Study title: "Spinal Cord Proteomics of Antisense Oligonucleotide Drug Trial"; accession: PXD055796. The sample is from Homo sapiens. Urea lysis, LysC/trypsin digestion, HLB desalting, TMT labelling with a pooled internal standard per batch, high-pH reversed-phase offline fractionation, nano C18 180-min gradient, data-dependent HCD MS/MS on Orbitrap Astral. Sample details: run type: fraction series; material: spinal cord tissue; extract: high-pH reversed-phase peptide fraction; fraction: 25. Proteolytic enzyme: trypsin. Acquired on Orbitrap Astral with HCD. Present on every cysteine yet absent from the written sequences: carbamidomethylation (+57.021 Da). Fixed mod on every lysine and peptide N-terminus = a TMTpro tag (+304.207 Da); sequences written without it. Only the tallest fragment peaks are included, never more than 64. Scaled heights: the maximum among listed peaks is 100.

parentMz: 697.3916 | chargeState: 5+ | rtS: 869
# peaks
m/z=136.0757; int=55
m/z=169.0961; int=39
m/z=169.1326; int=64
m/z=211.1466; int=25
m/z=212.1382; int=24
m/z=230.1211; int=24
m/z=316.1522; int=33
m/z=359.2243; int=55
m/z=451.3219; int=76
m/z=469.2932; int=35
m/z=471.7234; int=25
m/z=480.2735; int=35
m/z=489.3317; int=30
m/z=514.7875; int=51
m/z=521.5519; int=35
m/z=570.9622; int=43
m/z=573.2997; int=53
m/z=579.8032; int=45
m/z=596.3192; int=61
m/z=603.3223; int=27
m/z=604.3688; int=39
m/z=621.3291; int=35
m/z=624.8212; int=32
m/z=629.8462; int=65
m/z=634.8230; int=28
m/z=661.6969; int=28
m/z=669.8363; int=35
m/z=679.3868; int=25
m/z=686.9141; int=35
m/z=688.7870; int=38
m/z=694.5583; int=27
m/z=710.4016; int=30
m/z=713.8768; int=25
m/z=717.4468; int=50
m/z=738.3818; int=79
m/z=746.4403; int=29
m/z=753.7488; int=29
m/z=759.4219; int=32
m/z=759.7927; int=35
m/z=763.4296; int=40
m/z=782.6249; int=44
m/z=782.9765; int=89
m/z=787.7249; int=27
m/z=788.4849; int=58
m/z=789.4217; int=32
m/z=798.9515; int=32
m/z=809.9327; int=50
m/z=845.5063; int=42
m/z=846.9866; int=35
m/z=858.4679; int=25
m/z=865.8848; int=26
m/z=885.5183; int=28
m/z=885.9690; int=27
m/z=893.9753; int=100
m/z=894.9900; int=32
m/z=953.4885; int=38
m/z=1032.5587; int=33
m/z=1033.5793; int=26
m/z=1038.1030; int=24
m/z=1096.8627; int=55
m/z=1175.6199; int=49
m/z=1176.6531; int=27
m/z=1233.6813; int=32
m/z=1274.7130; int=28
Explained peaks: 451.32 [y1 +K], 573.30 [y9 2+], 629.85 [y10 2+ +I], 679.39 [y11 2+ +V], 809.93 [y13 2+ +FN], 893.98 [y15 2+ +PA], 596.32 [y15 3+], 661.70 [y17 3+ +PV], 489.33 [b2 +IA], 604.37 [b3 +D], 717.45 [b4 +L], 788.48 [b5 +A], 845.51 [b6 +G], 1175.62 [b9 +NSE], 1274.71 [b10 +V], 621.33 [y10-NH3 2+], 316.15 [int(SEV)]
Top hit: IADLAGNSEVILPVPAFNVINGGSHAGNK
ID confidence: 0.99
Modifications: only the fixed ones | Molecular formula: C143[13C]14H254N38[15N]4O46 | Precursor error: +1.1 ppm | Explained intensity: 33% | Bond coverage: 14 of 28 | Measured neutral mass: 3481.922 Da | Cleavage: one end was not made by the enzyme